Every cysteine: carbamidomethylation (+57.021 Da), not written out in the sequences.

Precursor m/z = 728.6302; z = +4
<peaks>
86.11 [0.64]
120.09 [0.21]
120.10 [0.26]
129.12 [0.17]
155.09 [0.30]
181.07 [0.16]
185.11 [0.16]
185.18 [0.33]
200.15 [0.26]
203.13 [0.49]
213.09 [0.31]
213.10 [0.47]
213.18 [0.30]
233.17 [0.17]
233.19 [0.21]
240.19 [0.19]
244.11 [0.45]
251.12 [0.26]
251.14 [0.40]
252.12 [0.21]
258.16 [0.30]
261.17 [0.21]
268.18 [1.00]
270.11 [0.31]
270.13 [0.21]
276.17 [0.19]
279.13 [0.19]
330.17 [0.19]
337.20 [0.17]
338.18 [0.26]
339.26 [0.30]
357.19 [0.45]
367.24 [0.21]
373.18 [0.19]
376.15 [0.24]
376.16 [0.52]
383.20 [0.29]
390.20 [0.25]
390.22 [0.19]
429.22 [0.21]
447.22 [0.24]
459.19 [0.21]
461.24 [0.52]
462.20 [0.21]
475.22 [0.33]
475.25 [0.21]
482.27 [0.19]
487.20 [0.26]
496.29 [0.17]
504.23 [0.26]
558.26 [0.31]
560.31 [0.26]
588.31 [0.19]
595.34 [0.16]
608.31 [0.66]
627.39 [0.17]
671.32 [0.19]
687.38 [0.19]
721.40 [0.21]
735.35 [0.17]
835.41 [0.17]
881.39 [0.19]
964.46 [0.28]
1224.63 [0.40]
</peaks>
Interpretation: FMQPDYVLVIDPGLVFIENIFANEK
Match probability: 90%
Other candidates: none in contention
PTMs: none | Chemical formula: C138H207N29O38S | Theoretical neutral mass: 2910.4878 Da | Explained intensity: 33% | Backbone bonds with an ion: 10 of 24 | Residues the ladder does not order: F1-P4, D5-V7, L8-V15, F16-I17, E24-K25
Identified fragments: y(2) (276.17), y(3) (390.20), y(4) (461.24), y(5) (608.31), y(6) (721.40), y(7) (835.41), y(8) (964.46), y(10) (1224.63), b(4) (504.23), b(7) (881.39), y(3)-NH3 (373.18), b(4)-NH3 (487.20), a(2) (251.12), int(DPG) (270.11), int(PGLV) (367.24), int(PDY) (376.15), int(IDPG) (383.20), int(FANE) (462.20), int(PDYV) (475.22), int(PDYVL) (588.31), int(PGLVFI) (627.39), int(PDYVLV) (687.38)

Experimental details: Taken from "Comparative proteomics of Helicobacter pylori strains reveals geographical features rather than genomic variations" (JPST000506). The protein sample was treated with trypsin for digestion.